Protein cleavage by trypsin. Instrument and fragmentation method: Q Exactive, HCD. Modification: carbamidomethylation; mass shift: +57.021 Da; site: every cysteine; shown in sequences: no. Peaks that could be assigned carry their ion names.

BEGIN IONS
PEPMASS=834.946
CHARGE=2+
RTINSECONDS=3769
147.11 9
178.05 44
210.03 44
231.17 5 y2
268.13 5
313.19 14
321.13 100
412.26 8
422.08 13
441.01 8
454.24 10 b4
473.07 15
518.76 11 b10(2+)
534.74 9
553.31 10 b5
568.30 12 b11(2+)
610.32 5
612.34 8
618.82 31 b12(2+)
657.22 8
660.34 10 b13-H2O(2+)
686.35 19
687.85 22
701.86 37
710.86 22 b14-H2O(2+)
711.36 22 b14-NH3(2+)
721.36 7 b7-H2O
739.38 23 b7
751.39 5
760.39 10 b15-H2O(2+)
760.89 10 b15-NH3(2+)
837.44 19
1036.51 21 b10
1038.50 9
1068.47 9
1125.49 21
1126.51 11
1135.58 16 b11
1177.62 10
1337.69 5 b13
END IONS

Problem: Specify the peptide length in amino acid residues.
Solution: 16 residues.

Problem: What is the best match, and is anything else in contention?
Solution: REPAVGEPAEVTTTVL 99%

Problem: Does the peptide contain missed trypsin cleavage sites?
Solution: The number of missed sites is 1: after R1.

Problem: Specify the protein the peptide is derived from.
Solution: Intercellular adhesion molecule 1 (ICAM1, P05362), residues 159 to 174.

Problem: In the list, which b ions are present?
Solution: b4, b5, b7, b10, b11, b12 and b13.